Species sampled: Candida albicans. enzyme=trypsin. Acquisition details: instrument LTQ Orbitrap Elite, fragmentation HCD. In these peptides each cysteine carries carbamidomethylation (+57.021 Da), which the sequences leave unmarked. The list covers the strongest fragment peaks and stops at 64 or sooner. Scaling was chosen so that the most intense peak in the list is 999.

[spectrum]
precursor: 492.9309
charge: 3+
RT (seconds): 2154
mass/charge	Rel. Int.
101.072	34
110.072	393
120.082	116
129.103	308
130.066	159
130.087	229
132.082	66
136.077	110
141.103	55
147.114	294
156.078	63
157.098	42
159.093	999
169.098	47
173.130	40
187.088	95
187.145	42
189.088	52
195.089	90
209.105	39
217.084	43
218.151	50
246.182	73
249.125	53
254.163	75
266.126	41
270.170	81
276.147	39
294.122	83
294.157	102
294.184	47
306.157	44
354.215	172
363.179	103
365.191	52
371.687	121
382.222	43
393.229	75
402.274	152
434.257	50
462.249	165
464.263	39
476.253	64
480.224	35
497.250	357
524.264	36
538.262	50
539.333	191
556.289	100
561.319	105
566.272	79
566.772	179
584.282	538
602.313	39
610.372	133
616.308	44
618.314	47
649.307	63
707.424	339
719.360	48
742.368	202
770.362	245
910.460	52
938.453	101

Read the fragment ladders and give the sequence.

The precursor ion (m/z 492.9309, charge 3+) has a neutral mass of 1475.771 Da.

y ladder as read from the C-terminus, with water plus a proton (19.018) as the base:
y1 147.114: +128.096 = K
y2 246.182: +99.068 = V
y 402.274: +156.092 = a gap, perhaps R, or G + V
y 539.333: +137.059 = H
y 610.372: +71.039 = A
y 707.424: +97.052 = P
How far from the last y ion to MH+? 769.35 = residues not identified by this step

b series from the N-terminal end, starting value H+ (1.007):
b2 254.163: +253.156 = a gap, perhaps P + R
b3 382.222: +128.059 = Q
b4 497.250: +115.028 = D
b5 584.282: +87.032 = S
b6 770.362: +186.080 = W
b8 938.453: +168.091 = a gap, perhaps A + P

Result: {253.156}QDSWPAH{156.092}VK, incomplete where a mass is shown.

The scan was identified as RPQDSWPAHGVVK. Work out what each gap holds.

The gap of 253.156 is RP, calculated 253.154.
The gap of 156.092 is GV, calculated 156.090.
Total: 1475.763 Da calculated, 1475.771 Da from the precursor.

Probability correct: 0.99
Peak labels: 159.093 (imm W), 584.282 (b5+), 110.072 (imm H), 497.250 (b4+), 707.424 (y7+), 129.103 (y1-H2O+), 147.114 (y1+), 770.362 (b6+), 130.087 (y1-NH3+), 742.368 (a6+), 539.333 (y5+), 566.772 (b10++), 354.215 (y7++), 462.249 (int(PAHGV)), 402.274 (y4+), 610.372 (y6+), 561.319 (int(PAHGVV)), 363.179 (int(PAHG)), 294.157 (int(HGV)), 938.453 (b8+), 556.289 (a5+), 195.089 (int(HG)), 270.170 (y5++), 566.272 (b5-H2O+), 254.163 (b2+), 393.229 (int(HGVV)), 246.182 (y2+), 141.103 (int(PA-CO)), 910.460 (a8+), 538.262 (b9++), 169.098 (int(PA)), 616.308 (b11++), 306.157 (int(PAH)), 382.222 (b3+), 157.098 (int(GV)), 266.126 (int(AHG)), 173.130 (y3++), 209.105 (int(AH)), 480.224 (b4-NH3+), 101.072 (imm Q)